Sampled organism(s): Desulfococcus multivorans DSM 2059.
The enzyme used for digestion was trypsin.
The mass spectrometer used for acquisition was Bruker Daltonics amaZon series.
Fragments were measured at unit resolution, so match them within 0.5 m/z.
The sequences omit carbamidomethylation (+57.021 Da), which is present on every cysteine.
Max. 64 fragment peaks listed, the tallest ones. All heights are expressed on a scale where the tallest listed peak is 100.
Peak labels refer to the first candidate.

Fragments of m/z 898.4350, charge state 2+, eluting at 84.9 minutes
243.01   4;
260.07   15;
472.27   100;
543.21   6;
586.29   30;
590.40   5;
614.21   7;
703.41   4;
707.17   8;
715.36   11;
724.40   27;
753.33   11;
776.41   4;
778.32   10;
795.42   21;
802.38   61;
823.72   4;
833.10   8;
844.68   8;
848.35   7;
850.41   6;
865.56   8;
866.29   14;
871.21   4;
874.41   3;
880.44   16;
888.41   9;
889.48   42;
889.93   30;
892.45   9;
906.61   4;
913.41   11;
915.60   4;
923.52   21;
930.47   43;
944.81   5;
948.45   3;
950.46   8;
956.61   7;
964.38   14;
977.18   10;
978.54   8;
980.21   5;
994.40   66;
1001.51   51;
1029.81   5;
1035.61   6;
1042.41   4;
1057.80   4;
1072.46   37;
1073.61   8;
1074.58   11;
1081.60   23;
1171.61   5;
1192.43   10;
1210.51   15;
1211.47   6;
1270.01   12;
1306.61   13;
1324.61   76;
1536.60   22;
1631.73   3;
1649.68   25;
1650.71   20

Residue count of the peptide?
Peptide length = 16 residues.

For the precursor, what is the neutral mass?
First m/z − 1.00728, then × 2: 1794.855 Da.

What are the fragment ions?
y4+: 472.27
b12+: 1324.61
b9+: 994.40
y7+: 802.38
y9+: 1001.51
y8+: 930.47
parent-H2O++: 889.48
y10+: 1072.46
y5+: 586.29
b6+: 724.40
b15+: 1649.68
b10+: 1081.60
b14+: 1536.60
b7+: 795.42
b15+ iso1: 1650.71
b11+: 1210.51
y2+: 260.07
b8+: 866.29
b12-H2O+: 1306.61
y6+: 715.36
y8-NH3+: 913.41
b7-NH3+: 778.32
b11-H2O+: 1192.43
b6-NH3+: 707.17
y10+ iso1: 1073.61
b8-H2O+: 848.35
b11+ iso1: 1211.47
y11+: 1171.61
b15-H2O+: 1631.73

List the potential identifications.
AFYENVAAQSENPDIK
Est. probability: 0.99
Alternatives: none found

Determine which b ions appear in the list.
b6, b7, b8, b9, b10, b11, b12, b14 and b15.

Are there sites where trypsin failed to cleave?
No missed cleavages.